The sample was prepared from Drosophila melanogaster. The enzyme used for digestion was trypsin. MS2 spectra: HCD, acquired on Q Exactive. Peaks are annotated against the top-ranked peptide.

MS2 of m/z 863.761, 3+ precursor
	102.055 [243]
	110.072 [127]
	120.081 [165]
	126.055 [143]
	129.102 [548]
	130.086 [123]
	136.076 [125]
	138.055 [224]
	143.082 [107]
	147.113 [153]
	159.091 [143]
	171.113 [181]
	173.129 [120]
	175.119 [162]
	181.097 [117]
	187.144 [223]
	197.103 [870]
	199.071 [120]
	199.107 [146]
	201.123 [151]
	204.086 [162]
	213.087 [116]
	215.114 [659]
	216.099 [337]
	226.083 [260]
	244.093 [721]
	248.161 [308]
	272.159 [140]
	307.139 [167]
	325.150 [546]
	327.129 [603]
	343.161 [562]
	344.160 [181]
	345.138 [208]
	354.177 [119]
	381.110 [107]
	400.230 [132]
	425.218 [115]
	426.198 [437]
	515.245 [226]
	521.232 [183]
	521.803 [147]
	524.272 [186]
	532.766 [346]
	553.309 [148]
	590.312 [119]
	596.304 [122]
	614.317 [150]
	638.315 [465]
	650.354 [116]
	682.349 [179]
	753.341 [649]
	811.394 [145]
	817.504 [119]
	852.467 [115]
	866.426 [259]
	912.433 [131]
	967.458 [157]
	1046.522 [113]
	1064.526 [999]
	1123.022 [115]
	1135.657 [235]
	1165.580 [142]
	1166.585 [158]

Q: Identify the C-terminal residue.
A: That is lysine (K).

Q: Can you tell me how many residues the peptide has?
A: The peptide has 24 residues.

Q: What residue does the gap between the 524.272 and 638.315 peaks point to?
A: It works out to 114.043, which fits asparagine (N) (residue mass 114.043).

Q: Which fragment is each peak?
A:
  147.11 y1
  248.16 y2
  524.27 y4
  638.32 y5
  753.34 y6
  866.43 y7
  1064.53 y9
  532.77 y9(2+)
  1165.58 y10
  244.09 b2
  345.14 b3
  515.25 b5
  614.32 b6
  129.10 y1-H2O
  130.09 y1-NH3
  1046.52 y9-H2O
  226.08 b2-H2O
  327.13 b3-H2O
  426.20 b4-H2O
  596.30 b6-H2O
  216.10 a2
  143.08 internal AA
  171.11 internal VA
  173.13 internal TV-CO
  181.10 internal TP-H2O
  199.11 internal TP
  201.12 internal TV
  272.16 internal TVA
  343.16 internal LN(deam)N
  354.18 internal PAAN
  425.22 internal PAANA
  102.06 imm(E)
  120.08 imm(F)
  1166.59 y10 iso1

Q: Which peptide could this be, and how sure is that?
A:
#1 NETVAVKPAANAEETPTLN(deam)NFETK	0.95

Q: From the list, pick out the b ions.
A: b2, b3, b5 and b6.

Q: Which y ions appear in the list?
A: y1, y2, y4, y5, y6, y7, y9 and y10.

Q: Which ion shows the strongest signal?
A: The signal at m/z 1064.526 corresponds to y9, namely the last 9 residues (PTLNNFETK), charge 1+.

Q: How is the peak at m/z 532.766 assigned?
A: Peak at m/z 532.766, assigned y9(2+): the last 9 residues (PTLNNFETK), charge 2+.